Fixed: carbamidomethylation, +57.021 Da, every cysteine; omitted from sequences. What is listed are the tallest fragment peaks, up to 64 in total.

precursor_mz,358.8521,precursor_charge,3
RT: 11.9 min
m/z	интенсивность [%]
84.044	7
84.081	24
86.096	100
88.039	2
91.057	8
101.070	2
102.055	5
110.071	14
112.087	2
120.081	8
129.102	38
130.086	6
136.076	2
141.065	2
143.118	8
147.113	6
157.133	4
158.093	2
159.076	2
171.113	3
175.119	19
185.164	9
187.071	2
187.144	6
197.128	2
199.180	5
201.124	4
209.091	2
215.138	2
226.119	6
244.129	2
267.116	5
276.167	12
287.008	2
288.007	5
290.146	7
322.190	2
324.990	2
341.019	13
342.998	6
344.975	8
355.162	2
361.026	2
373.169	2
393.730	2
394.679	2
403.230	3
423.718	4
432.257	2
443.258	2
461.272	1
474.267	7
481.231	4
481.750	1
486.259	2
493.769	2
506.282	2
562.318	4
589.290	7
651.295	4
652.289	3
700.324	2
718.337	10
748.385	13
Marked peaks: [(175.119, "y1 +R"), (290.146, "y2 +D"), (403.230, "y3 +I"), (474.267, "y4 +A"), (589.290, "y5 +N[+0.9840]"), (718.337, "y6 +E"), (423.718, "y7^2 +K"), (481.231, "y8^2 +D"), (486.259, "b4"), (158.093, "y1-NH3"), (700.324, "y6-H2O"), (201.124, "a2"), (355.162, "internal DKE-H2O"), (373.169, "internal DKE"), (84.044, "immonium E-H2O"), (84.081, "immonium K-NH3"), (86.096, "immonium L/I"), (88.039, "immonium D"), (102.055, "immonium E"), (112.087, "immonium R-NH3")]
Sequence: LDKEN[+0.9840]AIDR
Probability correct: 0.50
Other possibilities: LDKEN[+0.9840]ALDR 0.50
I/L variants: identical fragment masses.

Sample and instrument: Organism(s): Homo sapiens. Human aortic valve leaflets from heart transplant donors (controls) and from patients with calcific aortic valve disease, the latter split into noncalcified and calcified regions, were profiled by extracellular matrix proteomics to study hyalectan remodelling. This dataset holds the guanidine hydrochloride (core matrisome) extracts. Experimental condition: material: aortic valve leaflet; extract: 4 M guanidine hydrochloride extract (core matrisome), deglycosylated. Cleaved with trypsin. Acquired on Q Exactive HF with HCD.